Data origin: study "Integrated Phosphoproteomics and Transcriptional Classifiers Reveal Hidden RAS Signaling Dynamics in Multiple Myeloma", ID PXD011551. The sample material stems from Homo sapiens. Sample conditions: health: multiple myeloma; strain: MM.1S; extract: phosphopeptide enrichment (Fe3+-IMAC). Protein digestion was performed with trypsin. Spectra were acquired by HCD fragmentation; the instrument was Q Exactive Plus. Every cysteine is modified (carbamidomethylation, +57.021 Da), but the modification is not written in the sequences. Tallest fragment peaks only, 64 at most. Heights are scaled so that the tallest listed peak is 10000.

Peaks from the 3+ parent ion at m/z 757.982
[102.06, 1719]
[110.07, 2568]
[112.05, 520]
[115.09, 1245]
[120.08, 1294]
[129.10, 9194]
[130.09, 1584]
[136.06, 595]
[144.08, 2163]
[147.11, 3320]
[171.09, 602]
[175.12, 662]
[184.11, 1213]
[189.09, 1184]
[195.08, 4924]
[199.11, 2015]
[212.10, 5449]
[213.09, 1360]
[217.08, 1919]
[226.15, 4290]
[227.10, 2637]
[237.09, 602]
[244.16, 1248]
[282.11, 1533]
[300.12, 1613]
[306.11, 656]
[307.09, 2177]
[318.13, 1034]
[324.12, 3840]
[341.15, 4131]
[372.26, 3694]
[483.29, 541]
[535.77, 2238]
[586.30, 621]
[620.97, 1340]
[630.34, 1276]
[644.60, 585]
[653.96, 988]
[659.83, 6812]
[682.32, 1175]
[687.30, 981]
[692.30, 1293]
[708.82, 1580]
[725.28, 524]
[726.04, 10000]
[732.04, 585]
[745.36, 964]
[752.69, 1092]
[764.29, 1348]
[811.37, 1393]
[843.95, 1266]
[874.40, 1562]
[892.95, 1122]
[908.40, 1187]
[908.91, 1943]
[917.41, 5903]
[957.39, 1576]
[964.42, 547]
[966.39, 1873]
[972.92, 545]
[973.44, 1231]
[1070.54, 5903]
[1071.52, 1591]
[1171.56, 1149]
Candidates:
- NPEPDS[+79.9663]DEHTPVEDEEPKK (confidence 60%)
- NPEPDSDEHT[+79.9663]PVEDEEPKK (confidence 35%)
Localization is not certain.
Taxon: Homo sapiens
Neutral mass: 2270.924 Da
Peak identities (first sequence):
- 102.06: E immonium
- 110.07: H immonium
- 129.10: y(1)-H2O
- 130.09: y(1)-NH3
- 147.11: y(1)
- 184.11: a(2)
- 195.08: b(2)-NH3
- 199.11: int. TP
- 212.10: b(2)
- 213.09: int. PD
- 226.15: int. PK
- 227.10: int. PE
- 324.12: b(3)-NH3
- 341.15: b(3)
- 372.26: y(3)
- 483.29: y(4)-H2O
- 535.77: y(9)^2+
- 586.30: y(10)^2+
- 630.34: y(5)
- 644.60: y(16)^3+
- 745.36: y(6)
- 764.29: b(13)^2+
- 811.37: y(14)-H3PO4^2+
- 874.40: y(7)
- 917.41: y(16)-H3PO4^2+
- 957.39: y(16)-H2O^2+
- 966.39: y(16)^2+
- 1070.54: y(9)
- 1171.56: y(10)